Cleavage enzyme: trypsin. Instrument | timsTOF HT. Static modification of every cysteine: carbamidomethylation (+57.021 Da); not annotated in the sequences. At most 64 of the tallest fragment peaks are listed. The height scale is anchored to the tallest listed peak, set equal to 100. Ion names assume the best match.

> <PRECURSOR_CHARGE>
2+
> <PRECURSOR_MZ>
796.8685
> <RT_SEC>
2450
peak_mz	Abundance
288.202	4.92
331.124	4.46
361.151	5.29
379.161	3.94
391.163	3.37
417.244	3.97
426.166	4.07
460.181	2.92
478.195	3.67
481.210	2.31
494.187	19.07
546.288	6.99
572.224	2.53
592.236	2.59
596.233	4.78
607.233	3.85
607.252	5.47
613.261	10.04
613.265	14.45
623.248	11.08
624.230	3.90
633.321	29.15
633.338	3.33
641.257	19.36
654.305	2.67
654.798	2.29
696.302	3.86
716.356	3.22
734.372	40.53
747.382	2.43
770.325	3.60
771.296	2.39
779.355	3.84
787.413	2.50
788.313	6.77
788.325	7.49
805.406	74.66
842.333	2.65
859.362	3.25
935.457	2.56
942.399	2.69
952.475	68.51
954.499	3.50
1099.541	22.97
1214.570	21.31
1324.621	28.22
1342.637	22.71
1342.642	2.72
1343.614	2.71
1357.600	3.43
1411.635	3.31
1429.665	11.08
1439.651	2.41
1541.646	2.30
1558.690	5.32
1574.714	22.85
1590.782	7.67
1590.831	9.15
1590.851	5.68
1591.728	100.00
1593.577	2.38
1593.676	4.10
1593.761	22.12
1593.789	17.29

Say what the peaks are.
288.202 → y2 +LR
417.244 → y3 +E
546.288 → y4 +E
633.321 → y5 +S
734.372 → y6 +T
805.406 → y7 +A
952.475 → y8 +F
1099.541 → y9 +F
1214.570 → y10 +D
1342.637 → y11 +Q
1429.665 → y12 +S
379.161 → b3 +YSQ
494.187 → b4 +D
641.257 → b5 +F
788.325 → b6 +F
859.362 → b7 +A
716.356 → y6-18
1324.621 → y11-18
361.151 → b3-18
623.248 → b5-18
624.230 → b5-17
771.296 → b6-17
842.333 → b7-17
942.399 → b8-18
613.261 → a5
331.124 → int(SQD)
391.163 → int(QDF)
478.195 → int(SQDF)
481.210 → int(DFFA)

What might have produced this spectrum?
YSQDFFATSEELR
ID confidence: 99%
Other candidates: nothing close

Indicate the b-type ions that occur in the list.
b3, b4, b5, b6 and b7.